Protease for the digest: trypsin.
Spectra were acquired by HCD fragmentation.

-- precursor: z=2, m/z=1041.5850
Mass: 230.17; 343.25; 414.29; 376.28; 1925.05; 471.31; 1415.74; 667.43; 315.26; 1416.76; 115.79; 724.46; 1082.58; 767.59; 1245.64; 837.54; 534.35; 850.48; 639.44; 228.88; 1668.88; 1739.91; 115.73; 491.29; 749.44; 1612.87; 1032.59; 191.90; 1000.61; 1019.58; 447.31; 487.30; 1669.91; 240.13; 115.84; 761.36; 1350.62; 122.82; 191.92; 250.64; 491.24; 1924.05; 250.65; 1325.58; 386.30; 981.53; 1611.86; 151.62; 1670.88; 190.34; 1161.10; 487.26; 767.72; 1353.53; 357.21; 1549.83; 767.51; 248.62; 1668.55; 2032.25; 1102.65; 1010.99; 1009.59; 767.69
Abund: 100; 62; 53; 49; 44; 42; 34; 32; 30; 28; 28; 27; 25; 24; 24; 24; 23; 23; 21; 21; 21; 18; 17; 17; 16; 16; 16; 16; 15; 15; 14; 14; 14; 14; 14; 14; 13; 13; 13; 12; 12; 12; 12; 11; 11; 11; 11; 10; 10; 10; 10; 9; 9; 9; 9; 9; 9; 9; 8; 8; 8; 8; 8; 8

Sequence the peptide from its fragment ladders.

Converting the precursor at m/z 1041.5850 (2+) to neutral mass gives 2081.155 Da.

Beginning at water plus a proton (19.018), read the y ions from the C-terminus:
y1 376.28: +357.26 = K(+229.16)
y2 447.31: +71.03 = A
y3 534.35: +87.04 = S
y5 749.44: +215.09 = a mass that would fit N + T, or Q + S
y6 850.48: +101.04 = T
y7 981.53: +131.05 = M
y8 1082.58: +101.05 = T
y9 1245.64: +163.06 = Y
y11 1415.74: +170.10 = a mass that would fit A + V, or G + L/I
y13 1611.86: +196.12 = a mass that would fit P + V
y14 1668.88: +57.02 = G
y15 1739.91: +71.03 = A
Difference between MH+ and the last y ion: 342.25 = L/I with the terminal +229.16

b series, reading in from the N-terminus, initial value a proton (1.007):
b1 343.25: +342.24 = L/I with the terminal +229.16
b2 414.29: +71.04 = A
b3 471.31: +57.02 = G
b5 667.43: +196.12 = a mass that would fit P + V
b6 724.46: +57.03 = G
b7 837.54: +113.08 = L/I
b8 1000.61: +163.07 = Y

Putting the steps together: [+229.1629]-LAG<196.12>GLYTMT<215.09>SAK[+229.1629]. This is not a full sequence. Any L could be I.

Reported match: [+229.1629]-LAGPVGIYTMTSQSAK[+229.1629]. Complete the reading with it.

PV accounts for the 196.12 gap (calc. 196.121).
SQ accounts for the 215.09 gap (calc. 215.091).
Its calculated mass is 2081.160 Da, and the precursor gives 2081.155.

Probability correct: 0.99
Fragment matches: 376.28 -> y1 +K[+229.1629] | 447.31 -> y2 +A | 534.35 -> y3 +S | 749.44 -> y5 +SQ | 850.48 -> y6 +T | 981.53 -> y7 +M | 1082.58 -> y8 +T | 1245.64 -> y9 +Y | 1415.74 -> y11 +GI | 1611.86 -> y13 +PV | 1668.88 -> y14 +G | 1739.91 -> y15 +A | 343.25 -> b1 +[+229.1629]-L | 414.29 -> b2 +A | 471.31 -> b3 +G | 667.43 -> b5 +PV | 724.46 -> b6 +G | 837.54 -> b7 +I | 1000.61 -> b8 +Y | 315.26 -> a1 | 386.30 -> a2 | 639.44 -> a5 | 1032.59 -> precursor-18^2+ | 230.17 -> intact tag | 1612.87 -> y13 isotope